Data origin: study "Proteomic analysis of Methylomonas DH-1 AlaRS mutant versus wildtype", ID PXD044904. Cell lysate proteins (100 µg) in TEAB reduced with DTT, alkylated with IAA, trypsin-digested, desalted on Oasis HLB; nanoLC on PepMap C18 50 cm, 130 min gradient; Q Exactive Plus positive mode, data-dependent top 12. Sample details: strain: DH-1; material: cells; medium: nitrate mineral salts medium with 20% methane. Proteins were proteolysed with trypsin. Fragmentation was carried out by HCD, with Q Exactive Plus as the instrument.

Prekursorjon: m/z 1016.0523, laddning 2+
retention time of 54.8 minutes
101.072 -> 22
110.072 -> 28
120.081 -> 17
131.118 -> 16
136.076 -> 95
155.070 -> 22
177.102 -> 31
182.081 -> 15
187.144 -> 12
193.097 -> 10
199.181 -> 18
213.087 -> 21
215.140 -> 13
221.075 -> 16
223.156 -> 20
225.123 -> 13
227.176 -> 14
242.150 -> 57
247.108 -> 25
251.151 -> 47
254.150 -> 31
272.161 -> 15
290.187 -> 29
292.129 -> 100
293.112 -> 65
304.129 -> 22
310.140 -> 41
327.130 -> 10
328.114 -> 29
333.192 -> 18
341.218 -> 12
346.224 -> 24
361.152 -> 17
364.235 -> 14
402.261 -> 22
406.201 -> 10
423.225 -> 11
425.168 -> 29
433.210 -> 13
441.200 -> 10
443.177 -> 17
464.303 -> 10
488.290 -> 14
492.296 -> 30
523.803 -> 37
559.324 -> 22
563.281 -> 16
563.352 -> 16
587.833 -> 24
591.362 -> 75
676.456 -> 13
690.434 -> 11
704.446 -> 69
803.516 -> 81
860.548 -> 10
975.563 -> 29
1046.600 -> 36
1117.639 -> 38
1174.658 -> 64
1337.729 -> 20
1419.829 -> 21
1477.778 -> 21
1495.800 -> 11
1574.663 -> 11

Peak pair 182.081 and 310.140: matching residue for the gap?
They sit 128.059 apart, and that matches glutamine (Q) (residue mass 128.059).

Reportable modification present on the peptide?
No reportable modification.

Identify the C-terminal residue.
Y, that is, tyrosine.

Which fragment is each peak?
101.072 immonium Q, 110.072 immonium H, 136.076 immonium Y, 182.081 y1, 187.144 TL-CO internal, 199.181 LL-CO internal, 215.140 TL internal, 223.156 a2, 227.176 LL internal, 242.150 LQ internal, 251.151 b2, 254.150 GTL-H2O internal, 272.161 GTL internal, 292.129 y2-H2O, 293.112 y2-NH3, 310.140 y2, 341.218 LGAV internal, 346.224 b3-H2O, 364.235 b3, 406.201 y3-NH3, 423.225 y3, 488.290 b10^2, 492.296 b5, 523.803 b11^2, 559.324 b12^2, 587.833 b13^2, 591.362 b6, 676.456 a7, 704.446 b7, 803.516 b8, 975.563 b10, 1046.600 b11, 1117.639 b12, 1174.658 b13, 1337.729 b14, 1477.778 b16-H2O, 1495.800 b16

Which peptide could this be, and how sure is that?
HLLGAVLVGDAAGYGTLLQY (secure)